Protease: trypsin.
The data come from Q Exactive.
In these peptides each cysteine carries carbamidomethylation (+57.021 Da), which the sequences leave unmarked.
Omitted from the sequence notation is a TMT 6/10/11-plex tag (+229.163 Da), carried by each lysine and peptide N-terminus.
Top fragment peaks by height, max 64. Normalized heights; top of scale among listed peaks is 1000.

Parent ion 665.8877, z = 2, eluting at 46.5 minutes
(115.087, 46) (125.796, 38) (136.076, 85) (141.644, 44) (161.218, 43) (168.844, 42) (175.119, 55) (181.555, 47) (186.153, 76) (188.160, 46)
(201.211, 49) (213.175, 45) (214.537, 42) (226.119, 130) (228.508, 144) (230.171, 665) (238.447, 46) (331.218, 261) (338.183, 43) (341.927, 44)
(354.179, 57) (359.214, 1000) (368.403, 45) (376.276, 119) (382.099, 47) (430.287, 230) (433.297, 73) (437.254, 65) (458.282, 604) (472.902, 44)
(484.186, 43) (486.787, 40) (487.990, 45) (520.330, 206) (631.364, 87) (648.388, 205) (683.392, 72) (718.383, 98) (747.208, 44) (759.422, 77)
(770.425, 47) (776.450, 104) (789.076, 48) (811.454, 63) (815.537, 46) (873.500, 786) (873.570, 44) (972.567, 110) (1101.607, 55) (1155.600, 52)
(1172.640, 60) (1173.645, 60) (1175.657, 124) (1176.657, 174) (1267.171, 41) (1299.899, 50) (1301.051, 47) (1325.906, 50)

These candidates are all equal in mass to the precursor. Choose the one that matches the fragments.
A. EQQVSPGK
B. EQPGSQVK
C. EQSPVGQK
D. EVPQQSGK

EVPQQSGK, option D. The matched b and y ions number 5 for A, 4 for B, 5 for C and 13 for D.

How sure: 0.99
Peak identities: 226.119 = internal PQ; 230.171 = tag ion; 331.218 = a1; 354.179 = internal PQQ; 359.214 = b1; 376.276 = y1; 430.287 = a2; 433.297 = y2; 437.254 = y6^2; 458.282 = b2; 486.787 = y7^2; 520.330 = y3; 631.364 = y4-17; 648.388 = y4; 683.392 = b4; 759.422 = y5-17; 776.450 = y5; 811.454 = b5; 873.500 = y6; 972.567 = y7